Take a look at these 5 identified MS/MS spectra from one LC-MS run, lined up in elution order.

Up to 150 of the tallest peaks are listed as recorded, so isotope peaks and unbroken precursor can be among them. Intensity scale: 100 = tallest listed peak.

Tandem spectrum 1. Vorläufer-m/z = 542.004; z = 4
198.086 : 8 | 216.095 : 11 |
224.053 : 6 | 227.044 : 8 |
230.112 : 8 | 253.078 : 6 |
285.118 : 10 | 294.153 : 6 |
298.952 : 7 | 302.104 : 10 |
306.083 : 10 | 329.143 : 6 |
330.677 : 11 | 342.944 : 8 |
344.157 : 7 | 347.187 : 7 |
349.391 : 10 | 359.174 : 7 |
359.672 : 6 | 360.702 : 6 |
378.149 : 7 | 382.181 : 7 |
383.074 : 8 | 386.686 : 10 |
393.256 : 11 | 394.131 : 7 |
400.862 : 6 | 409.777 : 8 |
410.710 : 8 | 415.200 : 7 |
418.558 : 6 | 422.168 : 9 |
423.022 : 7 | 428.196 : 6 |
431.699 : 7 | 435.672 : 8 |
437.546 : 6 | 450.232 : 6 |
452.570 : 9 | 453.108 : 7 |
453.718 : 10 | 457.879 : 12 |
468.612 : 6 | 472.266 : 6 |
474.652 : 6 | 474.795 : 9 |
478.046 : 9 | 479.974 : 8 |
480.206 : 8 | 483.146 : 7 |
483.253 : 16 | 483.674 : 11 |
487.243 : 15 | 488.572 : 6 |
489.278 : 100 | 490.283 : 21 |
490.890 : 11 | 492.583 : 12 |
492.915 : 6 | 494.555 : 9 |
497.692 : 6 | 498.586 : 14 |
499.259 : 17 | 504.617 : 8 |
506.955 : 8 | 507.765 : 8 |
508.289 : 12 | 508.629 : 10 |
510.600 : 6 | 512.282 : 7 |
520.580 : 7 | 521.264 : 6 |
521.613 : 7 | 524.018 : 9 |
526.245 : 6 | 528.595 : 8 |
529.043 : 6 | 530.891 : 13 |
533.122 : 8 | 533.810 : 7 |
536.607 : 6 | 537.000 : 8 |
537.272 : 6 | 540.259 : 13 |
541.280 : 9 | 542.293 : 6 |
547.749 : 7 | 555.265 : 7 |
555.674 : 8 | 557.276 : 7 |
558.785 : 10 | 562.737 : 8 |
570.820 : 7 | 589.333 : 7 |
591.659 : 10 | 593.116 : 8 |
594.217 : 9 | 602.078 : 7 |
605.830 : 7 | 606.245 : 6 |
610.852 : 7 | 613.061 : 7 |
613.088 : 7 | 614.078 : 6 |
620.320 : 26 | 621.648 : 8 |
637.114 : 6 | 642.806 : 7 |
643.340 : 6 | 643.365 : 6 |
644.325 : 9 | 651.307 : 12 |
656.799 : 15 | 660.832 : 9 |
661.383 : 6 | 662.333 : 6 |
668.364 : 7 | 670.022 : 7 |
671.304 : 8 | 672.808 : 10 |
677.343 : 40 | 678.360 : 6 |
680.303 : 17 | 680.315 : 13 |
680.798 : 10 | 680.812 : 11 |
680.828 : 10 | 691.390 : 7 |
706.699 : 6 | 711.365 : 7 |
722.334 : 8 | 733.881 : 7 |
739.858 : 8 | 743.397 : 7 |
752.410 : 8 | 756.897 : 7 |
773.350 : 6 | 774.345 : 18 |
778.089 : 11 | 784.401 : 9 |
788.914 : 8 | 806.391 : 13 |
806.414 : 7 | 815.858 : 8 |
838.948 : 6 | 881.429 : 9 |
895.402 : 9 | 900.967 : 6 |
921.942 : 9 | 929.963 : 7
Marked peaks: b2-H2O = 198.09, b2 = 216.10, b3 = 344.16, b7-H2O^2 = 410.71, y4 = 489.28, y4 iso1 = 490.28, b10^2 = 557.28, y5 = 620.32, b12-H2O^2 = 671.30, y6 = 677.34, b12^2 = 680.32, b12^2 iso1 = 680.81, prec^3 = 722.33, b14^2 = 773.35, y7 = 806.39
Peptide call: SQQTQHKGFAMDEGMSQVR (0.90)
Elemental formula: C88H141N29O31S2
Intensity explained: 20%
Precursor neutral mass: 2163.987 Da

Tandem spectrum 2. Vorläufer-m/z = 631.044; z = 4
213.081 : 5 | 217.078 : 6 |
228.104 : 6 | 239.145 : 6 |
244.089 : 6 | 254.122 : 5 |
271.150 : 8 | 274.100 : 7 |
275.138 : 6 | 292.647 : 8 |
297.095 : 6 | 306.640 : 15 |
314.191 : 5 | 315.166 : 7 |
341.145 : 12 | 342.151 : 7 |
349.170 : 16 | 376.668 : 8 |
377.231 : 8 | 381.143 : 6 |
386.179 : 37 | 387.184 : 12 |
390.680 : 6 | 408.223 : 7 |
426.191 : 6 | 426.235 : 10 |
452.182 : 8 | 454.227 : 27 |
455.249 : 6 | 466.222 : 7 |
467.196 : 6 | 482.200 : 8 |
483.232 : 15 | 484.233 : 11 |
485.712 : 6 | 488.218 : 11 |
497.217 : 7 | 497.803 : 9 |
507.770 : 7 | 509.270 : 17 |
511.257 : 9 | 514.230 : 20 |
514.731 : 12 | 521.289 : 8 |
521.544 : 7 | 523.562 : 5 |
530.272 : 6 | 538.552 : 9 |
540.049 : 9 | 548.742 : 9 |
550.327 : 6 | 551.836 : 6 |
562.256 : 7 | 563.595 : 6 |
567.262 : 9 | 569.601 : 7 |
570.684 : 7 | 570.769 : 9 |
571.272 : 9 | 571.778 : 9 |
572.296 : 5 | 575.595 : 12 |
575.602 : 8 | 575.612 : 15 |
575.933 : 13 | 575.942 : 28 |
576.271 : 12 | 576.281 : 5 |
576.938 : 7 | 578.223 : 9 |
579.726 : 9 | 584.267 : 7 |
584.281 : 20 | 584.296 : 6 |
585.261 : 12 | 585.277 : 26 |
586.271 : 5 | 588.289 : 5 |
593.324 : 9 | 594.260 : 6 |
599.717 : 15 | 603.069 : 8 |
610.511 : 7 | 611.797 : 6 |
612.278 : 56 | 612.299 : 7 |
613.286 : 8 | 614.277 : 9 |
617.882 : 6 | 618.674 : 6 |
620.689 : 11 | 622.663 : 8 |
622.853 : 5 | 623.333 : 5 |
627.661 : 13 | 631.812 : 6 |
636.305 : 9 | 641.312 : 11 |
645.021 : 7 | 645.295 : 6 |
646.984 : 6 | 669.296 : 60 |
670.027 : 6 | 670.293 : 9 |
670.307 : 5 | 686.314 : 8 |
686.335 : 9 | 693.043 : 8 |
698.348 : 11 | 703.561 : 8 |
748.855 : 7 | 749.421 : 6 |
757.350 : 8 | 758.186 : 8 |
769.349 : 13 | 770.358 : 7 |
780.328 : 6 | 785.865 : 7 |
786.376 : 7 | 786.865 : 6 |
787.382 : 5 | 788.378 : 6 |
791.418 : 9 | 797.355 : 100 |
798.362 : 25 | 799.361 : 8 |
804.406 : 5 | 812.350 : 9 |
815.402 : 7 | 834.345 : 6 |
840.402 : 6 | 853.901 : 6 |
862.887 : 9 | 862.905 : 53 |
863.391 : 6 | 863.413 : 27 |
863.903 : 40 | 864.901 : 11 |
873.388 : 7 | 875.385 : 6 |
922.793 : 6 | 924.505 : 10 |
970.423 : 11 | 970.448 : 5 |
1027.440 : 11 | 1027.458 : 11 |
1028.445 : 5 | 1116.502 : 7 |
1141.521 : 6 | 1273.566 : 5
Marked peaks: b2-NH3 = 254.12, b2 = 271.15, b5^2 = 306.64, internal PGGE = 341.15, y5^2 = 349.17, b3 = 386.18, b3 iso1 = 387.18, internal PGGEL = 454.23, y3 = 482.20, b4 = 483.23, y8^2 = 485.71, y9^2 = 514.23, y9^2 iso1 = 514.73, y10-NH3^2 = 562.26, y10^2 = 570.77, y10^2 iso1 = 571.27, y10^2 iso2 = 571.78, y16^3 = 575.60, y16^3 iso1 = 575.93, y16^3 iso2 = 576.27, a5 = 584.28, b5-H2O = 594.26, b5 = 612.28, b5 iso1 = 613.29, b6 = 669.30, b6 iso1 = 670.29, y13-NH3^2 = 748.86, y13^2 = 757.35, b7-NH3 = 780.33, y14^2 = 785.87, b7 = 797.36, b7 iso1 = 798.36, b7 iso2 = 799.36, y6 = 812.35, y16-H2O^2 = 853.90, y16^2 = 862.91, y16^2 iso1 = 863.41, y8 = 970.42, y9 = 1027.44, y9 iso1 = 1028.45
Peptide call: NRDPEGQPGGELMLGGTDSKYYH (0.99)
Elemental formula: C107H161N31O38S
Intensity explained: 44%
Precursor neutral mass: 2520.147 Da

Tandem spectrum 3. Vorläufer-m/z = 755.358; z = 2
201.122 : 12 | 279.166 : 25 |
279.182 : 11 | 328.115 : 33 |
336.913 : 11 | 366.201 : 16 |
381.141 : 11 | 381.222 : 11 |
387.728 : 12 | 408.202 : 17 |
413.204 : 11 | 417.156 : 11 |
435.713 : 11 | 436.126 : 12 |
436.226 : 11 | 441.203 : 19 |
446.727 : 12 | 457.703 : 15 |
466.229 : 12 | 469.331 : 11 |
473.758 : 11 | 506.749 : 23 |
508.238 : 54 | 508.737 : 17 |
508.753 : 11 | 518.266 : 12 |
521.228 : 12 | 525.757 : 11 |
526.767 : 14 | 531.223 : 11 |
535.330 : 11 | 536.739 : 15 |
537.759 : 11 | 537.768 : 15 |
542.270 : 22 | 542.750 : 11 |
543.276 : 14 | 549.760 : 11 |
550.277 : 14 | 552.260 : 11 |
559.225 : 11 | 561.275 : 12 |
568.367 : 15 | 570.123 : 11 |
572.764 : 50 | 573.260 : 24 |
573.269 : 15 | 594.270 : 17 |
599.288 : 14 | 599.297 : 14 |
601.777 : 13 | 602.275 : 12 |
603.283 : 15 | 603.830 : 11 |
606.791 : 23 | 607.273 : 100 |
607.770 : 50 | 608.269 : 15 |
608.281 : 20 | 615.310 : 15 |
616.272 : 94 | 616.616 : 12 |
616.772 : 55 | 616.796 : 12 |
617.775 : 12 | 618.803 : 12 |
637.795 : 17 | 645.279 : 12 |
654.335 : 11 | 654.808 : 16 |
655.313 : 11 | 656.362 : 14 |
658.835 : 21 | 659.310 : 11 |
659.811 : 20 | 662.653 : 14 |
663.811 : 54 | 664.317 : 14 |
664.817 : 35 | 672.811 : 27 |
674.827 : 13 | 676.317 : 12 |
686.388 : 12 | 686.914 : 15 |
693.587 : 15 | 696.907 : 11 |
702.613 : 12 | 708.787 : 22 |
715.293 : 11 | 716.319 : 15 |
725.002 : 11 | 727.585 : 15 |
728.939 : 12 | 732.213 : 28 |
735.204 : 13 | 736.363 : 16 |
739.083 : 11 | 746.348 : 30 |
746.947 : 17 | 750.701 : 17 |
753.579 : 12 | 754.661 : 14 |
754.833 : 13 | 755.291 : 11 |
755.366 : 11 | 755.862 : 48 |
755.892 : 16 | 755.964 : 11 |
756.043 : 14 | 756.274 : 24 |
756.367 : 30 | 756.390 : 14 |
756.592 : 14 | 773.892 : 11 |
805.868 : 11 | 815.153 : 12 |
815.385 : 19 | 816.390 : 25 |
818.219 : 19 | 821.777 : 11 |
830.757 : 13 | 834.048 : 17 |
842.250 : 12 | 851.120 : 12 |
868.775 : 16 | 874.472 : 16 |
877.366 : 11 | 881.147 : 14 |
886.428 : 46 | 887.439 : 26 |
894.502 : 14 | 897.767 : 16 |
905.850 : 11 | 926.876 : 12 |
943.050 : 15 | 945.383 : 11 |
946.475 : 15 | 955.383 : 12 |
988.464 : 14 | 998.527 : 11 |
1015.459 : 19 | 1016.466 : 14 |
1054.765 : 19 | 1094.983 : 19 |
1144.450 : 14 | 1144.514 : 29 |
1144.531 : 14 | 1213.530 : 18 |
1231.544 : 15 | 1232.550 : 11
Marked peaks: y2 = 279.17, y3 = 366.20, b9^2 = 408.20, b11^2 = 508.24, b11^2 iso1 = 508.74, b12^2 = 572.76, b12^2 iso1 = 573.26, b12^2 iso1 = 573.27, b13-H2O^2 = 607.27, b13-H2O^2 iso1 = 607.77, b13-H2O^2 iso2 = 608.27, b7 = 615.31, b13^2 = 616.27, b13^2 iso1 = 616.77, b14-H2O^2 = 663.81, b14-H2O^2 iso1 = 664.32, b14^2 = 672.81, prec-H2O^2 = 746.35, b9 = 815.39, b10 = 886.43, b11 = 1015.46, b11 iso1 = 1016.47, b12 = 1144.51, b13-H2O = 1213.53, b13 = 1231.54, b13 iso1 = 1232.55
Peptide call: GIKGGSDEAAEESLF (0.99)
Elemental formula: C64H100N16O26
Intensity explained: 32%
Precursor neutral mass: 1508.701 Da

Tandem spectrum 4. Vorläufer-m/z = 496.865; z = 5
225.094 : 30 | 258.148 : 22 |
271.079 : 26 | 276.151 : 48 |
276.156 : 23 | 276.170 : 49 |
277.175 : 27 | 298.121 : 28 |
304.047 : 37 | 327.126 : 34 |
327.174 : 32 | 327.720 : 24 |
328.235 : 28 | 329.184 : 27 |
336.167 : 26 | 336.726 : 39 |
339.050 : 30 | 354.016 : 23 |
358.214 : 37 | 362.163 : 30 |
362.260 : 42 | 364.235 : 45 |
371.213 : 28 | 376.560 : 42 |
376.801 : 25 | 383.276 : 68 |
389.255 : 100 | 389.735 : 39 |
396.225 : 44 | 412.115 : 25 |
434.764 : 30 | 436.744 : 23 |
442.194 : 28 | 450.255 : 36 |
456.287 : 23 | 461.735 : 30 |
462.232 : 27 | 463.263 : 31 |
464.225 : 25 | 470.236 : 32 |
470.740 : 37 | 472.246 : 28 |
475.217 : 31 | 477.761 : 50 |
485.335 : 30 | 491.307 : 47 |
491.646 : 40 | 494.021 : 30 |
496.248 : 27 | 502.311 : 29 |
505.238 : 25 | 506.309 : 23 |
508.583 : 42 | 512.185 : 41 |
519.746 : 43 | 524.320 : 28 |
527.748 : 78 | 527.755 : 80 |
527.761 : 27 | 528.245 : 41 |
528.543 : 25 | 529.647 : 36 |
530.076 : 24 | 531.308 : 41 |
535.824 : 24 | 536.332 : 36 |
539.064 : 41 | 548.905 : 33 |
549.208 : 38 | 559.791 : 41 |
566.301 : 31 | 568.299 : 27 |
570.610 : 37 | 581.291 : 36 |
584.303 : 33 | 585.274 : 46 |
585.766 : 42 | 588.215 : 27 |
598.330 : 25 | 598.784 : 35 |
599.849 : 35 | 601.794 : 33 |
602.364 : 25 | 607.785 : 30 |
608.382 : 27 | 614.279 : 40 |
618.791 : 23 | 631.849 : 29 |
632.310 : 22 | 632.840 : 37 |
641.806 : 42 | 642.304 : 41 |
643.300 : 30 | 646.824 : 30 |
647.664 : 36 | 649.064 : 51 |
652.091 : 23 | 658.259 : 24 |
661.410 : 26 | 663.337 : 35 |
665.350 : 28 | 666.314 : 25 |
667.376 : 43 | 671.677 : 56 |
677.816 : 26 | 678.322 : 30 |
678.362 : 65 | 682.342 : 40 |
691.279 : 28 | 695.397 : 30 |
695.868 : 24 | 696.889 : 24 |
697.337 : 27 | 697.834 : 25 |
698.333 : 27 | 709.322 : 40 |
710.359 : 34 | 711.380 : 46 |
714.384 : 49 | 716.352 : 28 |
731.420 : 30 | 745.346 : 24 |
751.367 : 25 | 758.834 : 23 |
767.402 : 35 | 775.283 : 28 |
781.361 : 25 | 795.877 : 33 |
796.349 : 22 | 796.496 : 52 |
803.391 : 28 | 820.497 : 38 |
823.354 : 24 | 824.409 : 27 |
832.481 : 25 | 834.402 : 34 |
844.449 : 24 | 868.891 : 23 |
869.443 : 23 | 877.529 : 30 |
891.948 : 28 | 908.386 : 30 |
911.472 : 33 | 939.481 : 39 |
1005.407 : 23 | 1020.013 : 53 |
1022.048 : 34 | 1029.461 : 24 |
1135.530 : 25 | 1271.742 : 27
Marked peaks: y2-H2O = 258.15, y2 = 276.15, y3-H2O = 329.18, b3 = 358.21, y8-NH3^2 = 461.74, y8-NH3^2 iso1 = 462.23, b9-NH3^2 = 463.26, y8^2 = 470.24, y8^2 iso1 = 470.74, y9^2 = 527.76, b10^2 = 535.82, y5 = 581.29, y10^2 = 585.27, b11^2 = 599.85, y11^2 = 641.81, y11^2 iso1 = 642.30, y12-NH3^2 = 697.34, y12-NH3^2 iso1 = 697.83, y12-NH3^2 iso2 = 698.33, y8 = 939.48
Peptide call: PLFKLTGQGKQIDDAMRSFAEK (0.90)
Elemental formula: C110H178N30O33S
Intensity explained: 14%
Organism: Mus musculus
Precursor neutral mass: 2479.289 Da

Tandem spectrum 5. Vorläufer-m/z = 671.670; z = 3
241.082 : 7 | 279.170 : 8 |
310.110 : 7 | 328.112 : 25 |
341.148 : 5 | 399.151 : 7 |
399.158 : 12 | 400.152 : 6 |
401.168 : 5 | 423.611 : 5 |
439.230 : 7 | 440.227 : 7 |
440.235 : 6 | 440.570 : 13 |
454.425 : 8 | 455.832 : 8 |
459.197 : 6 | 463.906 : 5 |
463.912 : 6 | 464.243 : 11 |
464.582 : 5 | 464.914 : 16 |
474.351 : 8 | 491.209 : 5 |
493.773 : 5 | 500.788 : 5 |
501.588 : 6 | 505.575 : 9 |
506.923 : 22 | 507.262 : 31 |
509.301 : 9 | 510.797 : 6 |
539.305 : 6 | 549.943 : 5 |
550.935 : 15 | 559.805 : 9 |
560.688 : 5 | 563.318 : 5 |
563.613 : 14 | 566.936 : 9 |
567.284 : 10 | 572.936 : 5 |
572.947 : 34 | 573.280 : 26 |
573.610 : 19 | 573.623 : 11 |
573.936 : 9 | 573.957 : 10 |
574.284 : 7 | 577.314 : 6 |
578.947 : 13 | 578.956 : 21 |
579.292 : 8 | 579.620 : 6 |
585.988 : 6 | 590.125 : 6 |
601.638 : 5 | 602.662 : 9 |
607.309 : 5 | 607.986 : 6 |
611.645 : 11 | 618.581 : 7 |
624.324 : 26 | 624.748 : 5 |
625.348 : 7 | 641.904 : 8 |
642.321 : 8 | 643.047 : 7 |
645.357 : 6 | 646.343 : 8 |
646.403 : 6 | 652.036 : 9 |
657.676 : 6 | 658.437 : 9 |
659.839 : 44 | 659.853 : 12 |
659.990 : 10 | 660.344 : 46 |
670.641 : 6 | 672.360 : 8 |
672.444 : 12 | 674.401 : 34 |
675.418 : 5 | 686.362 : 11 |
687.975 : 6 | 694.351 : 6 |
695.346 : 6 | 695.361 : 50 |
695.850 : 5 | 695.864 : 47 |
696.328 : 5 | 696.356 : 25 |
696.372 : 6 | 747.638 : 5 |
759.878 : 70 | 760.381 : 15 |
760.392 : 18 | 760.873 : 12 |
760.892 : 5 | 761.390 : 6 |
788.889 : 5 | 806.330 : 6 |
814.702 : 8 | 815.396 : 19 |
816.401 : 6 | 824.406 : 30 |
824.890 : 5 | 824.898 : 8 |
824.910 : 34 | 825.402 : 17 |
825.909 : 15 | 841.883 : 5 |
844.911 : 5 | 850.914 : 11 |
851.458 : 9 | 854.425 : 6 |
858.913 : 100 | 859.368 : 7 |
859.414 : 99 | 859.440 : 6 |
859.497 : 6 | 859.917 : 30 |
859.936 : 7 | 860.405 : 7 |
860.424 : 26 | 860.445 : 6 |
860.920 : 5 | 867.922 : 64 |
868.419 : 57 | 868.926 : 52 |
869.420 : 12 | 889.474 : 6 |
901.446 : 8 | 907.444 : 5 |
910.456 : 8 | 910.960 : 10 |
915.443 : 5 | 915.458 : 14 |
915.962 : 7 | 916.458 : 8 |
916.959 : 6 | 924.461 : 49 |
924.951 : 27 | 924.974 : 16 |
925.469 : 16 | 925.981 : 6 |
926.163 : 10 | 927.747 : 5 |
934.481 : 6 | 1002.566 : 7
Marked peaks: y2 = 279.17, internal EAAE = 401.17, b10-NH3^2 = 493.77, b11^2 = 559.81, b12^2 = 624.32, a6 = 646.40, b13^2 = 659.84, b13^2 iso1 = 660.34, b6 = 674.40, b14-H2O^2 = 686.36, b14^2 = 695.36, b14^2 iso1 = 695.86, b14^2 iso2 = 696.37, b15^2 = 759.88, b15^2 iso1 = 760.38, b16-H2O^2 = 815.40, b16^2 = 824.41, b16^2 iso1 = 824.91, b17-H2O^2 = 858.91, b17-H2O^2 iso1 = 859.41, b17-H2O^2 iso2 = 859.92, b17-H2O^2 iso3 = 860.42, b17^2 = 867.92, b17^2 iso1 = 868.42, b17^2 iso2 = 868.93, b17^2 iso3 = 869.42, b18-H2O^2 = 915.46, b18-H2O^2 iso1 = 915.96, b18-H2O^2 iso2 = 916.46, b18-H2O^2 iso3 = 916.96, b18^2 = 924.46
Peptide call: RLSFGIKGGSDEAAEESLF (0.99)
Elemental formula: C88H137N23O31
Intensity explained: 48%
Organism: Mus musculus
Precursor neutral mass: 2011.988 Da

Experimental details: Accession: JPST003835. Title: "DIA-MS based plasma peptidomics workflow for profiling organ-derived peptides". The sample material stems from Mus musculus. Experimental condition: material: muscle; extract: endogenous peptide extract. No digest: the peptides were measured without adding a protease. These spectra were measured on timsTOF HT.